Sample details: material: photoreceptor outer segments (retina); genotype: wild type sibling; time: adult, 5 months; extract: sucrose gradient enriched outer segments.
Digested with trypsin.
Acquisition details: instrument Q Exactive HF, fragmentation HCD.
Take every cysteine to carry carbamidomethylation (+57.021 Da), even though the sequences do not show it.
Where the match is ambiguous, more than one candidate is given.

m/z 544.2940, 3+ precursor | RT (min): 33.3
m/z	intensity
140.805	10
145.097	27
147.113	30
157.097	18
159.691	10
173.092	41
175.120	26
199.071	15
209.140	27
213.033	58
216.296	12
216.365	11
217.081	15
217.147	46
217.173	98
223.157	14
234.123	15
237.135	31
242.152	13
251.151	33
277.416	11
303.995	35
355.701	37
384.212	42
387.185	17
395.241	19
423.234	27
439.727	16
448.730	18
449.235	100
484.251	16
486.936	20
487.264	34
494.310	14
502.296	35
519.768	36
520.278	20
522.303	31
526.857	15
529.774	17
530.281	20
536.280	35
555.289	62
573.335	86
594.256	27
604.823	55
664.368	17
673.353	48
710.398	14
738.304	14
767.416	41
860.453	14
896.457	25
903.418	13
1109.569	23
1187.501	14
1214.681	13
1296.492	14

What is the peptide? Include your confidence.
TALHVAAAEGHAEVVR 0.99

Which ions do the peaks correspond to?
{"449.235": "y13+++", "573.335": "y5", "555.289": "y11++", "604.823": "y12++", "673.353": "y13++", "384.212": "y7++", "173.092": "b2", "767.416": "y7", "355.701": "y6++", "519.768": "y10++", "502.296": "y4", "251.151": "internal-LH", "237.135": "internal-HV", "522.303": "b5", "423.234": "b4", "209.140": "internal-HV-CO", "145.097": "a2", "175.120": "y1", "896.457": "y8", "1109.569": "y11", "486.936": "y14+++", "395.241": "a4", "448.730": "y8++", "529.774": "b11++", "484.251": "y9++", "439.727": "y8-H2O++", "494.310": "a5", "710.398": "y6", "223.157": "internal-LH-CO", "242.152": "internal-VAA"}